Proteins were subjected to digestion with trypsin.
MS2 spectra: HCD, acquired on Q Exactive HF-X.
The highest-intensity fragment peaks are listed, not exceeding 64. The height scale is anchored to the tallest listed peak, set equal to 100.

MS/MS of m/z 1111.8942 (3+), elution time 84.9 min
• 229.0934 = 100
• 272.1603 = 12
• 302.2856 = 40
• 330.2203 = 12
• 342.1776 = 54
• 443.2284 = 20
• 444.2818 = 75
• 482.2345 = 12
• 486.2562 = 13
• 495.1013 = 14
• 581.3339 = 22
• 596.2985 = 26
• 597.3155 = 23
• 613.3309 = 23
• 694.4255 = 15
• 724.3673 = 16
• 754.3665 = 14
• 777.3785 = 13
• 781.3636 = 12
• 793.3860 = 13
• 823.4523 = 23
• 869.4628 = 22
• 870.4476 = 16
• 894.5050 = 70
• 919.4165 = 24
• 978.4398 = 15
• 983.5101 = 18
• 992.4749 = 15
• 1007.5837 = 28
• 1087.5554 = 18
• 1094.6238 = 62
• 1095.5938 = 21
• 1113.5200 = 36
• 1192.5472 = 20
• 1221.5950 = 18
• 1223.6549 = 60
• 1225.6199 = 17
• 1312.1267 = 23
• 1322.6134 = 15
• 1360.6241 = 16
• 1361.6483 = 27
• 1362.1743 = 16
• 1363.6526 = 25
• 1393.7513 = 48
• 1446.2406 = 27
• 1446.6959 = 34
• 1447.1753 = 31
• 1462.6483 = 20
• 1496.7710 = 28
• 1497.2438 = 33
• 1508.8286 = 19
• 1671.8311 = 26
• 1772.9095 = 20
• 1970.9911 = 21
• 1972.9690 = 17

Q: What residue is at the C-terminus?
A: K (lysine).

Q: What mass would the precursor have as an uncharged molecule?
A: Result 3332.661 Da; calc: (m/z − 1.00728) × 3.

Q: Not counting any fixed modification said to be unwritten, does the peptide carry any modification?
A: Modifications to report: none.

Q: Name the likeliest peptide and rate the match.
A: NNITGLVDYMKNPTTYDGLESIAEIHPSIK [confident, 99%]

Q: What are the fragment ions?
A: b_2 = 229.0934 | internal ITG = 272.1603 | b_3 = 342.1776 | b_4 = 443.2284 | y_4 = 444.2818 | b_5-18 = 482.2345 | y_5 = 581.3339 | b_6-17 = 596.2985 | b_6 = 613.3309 | y_6 = 694.4255 | y_7 = 823.4523 | y_8 = 894.5050 | y_9 = 1007.5837 | y_10 = 1094.6238 | y_11 = 1223.6549 | b_24-17^2+ = 1312.1267 | b_12 = 1363.6526 | y_13 = 1393.7513 | y_26^2+ = 1446.2406 | y_27^2+ = 1496.7710 | y_15 = 1671.8311 | y_16 = 1772.9095 | y_18 = 1970.9911

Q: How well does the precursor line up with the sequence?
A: m/z (calc) = 1111.8939; error = +0.3 ppm.